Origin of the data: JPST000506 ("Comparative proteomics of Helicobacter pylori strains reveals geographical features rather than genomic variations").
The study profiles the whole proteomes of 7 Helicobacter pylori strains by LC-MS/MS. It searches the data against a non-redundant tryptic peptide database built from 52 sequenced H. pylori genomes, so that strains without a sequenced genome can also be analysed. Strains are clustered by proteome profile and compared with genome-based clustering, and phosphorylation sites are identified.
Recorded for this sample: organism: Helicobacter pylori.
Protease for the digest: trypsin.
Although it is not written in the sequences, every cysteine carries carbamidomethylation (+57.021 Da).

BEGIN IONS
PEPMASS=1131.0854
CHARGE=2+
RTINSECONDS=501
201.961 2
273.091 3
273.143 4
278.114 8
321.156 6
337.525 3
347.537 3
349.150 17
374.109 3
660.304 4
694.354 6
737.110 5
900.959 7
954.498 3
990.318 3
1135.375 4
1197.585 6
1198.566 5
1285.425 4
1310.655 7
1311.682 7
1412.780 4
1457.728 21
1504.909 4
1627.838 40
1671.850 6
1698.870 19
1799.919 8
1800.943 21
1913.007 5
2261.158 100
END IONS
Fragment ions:
ion	m/z
y5	694.354
y7 +FI	954.498
y9 +NE	1197.585
y10 +L	1310.655
y11 +F	1457.728
y13 +GL	1627.838
y14 +A	1698.870
y15 +T	1799.919
y16 +I	1913.007
b3 +YGG	278.114
b4 +A	349.150
a4	321.156
p	2261.158
Hits: {"YGGAITAGLFLNEFIRDEFK": "almost certain, 99%"}
PTMs: none
Monoisotopic mass: 2260.1528 Da
Precursor error: +1.5 ppm
Intensity explained: 73%
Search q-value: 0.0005
Protein: Cytosol aminopeptidase (pepA, O25294)
Residues: 433-452